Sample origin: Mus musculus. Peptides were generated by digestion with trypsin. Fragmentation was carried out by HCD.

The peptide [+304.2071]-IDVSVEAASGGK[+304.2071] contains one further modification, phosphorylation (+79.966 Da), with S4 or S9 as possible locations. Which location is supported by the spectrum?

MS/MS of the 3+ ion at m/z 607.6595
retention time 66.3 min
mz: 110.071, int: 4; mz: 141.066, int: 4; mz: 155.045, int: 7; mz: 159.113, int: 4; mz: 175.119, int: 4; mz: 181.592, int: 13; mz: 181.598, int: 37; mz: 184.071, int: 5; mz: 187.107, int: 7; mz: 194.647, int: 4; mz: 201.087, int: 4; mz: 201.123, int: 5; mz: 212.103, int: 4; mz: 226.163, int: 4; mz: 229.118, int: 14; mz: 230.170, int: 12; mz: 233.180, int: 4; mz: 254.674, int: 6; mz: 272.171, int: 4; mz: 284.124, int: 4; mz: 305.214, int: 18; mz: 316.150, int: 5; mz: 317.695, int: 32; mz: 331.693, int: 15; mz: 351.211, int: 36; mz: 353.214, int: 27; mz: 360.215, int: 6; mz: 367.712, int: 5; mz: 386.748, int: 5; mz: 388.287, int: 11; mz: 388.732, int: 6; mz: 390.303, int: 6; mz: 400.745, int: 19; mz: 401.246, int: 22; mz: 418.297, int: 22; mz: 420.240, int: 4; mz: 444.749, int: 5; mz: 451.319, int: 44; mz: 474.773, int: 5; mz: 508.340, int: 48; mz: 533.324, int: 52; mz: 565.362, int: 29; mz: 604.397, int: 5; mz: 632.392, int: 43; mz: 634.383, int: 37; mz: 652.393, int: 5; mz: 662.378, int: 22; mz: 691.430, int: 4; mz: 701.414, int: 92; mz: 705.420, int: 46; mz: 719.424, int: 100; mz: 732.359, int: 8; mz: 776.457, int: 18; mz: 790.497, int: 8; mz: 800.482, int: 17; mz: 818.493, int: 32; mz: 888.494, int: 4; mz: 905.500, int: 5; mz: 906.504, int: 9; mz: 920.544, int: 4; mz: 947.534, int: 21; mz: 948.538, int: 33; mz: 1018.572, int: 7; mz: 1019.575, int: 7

The modification is on S9: [+304.2071]-IDVSVEAAS[+79.9663]GGK[+304.2071]. With the modification on S9 there is a fit to b4 at 719.424, b5 at 818.493 and b6 at 947.534; with it on S4 there is not.

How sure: 99%
Peaks accounted for:
internal-VS-28 159.113
internal-VS 187.107
internal-EA 201.087
internal-VE-28 201.123
y1(2+) 226.163
internal-VE 229.118
y2(2+) 254.674
tag ion 305.214
internal-SVE 316.150
y4-98(2+) 317.695
y5-98(2+) 353.214
y6-98(2+) 388.732
a1 390.303
b1 418.297
y1 451.319
y2 508.340
b2 533.324
y3 565.362
a3 604.397
b3 632.392
y4-98 634.383
a4 691.430
b4-18 701.414
y5-98 705.420
b4 719.424
y4 732.359
y6-98 776.457
a5 790.497
b5-18 800.482
b5 818.493
y7-98 905.500
b6 947.534
b7 1018.572
b7+i 1019.575